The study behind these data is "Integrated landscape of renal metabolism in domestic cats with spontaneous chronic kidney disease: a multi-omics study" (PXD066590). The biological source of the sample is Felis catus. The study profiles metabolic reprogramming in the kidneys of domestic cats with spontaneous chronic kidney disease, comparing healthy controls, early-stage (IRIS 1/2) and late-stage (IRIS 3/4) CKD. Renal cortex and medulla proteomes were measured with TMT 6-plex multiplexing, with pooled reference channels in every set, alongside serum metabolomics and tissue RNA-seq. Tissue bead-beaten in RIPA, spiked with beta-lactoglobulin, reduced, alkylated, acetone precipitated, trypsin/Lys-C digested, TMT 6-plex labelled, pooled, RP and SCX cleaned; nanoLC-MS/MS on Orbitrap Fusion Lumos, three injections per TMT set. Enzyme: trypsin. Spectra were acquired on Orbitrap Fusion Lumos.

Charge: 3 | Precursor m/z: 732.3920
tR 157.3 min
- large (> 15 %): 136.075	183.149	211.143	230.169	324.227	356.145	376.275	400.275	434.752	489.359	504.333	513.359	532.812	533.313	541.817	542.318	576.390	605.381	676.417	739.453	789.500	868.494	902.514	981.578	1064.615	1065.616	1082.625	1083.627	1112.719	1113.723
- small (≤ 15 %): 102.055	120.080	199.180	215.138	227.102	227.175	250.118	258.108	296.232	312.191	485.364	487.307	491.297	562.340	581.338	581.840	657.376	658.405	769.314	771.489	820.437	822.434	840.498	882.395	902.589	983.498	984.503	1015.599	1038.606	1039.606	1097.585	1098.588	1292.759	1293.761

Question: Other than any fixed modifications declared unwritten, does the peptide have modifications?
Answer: Yes. Mods: a TMT 6/10/11-plex tag on K16.

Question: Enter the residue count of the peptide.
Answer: Its length is 16 residues.

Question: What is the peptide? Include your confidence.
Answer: NYQEYALANIIYYSLK(+229.16)
Chance of being right: 99%

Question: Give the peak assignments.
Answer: y1+ = 376.275, y2+ = 489.359, y3+ = 576.390, y4+ = 739.453, y5+ = 902.514, y6+ = 1015.599, b6+ = 769.314, b7+ = 882.395, a2+ = 250.118, immonium E = 102.055, immonium Y = 136.075, tag ion = 230.169

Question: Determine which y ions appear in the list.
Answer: y1, y2, y3, y4, y5 and y6.

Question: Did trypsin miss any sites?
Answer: The peptide contains none.

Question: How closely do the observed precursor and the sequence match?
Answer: The calculated m/z equals 732.3910; accordingly, the error equals +1.3 ppm.

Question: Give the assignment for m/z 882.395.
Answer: m/z 882.395, ion b7+, the first 7 residues (NYQEYAL), charge 1+.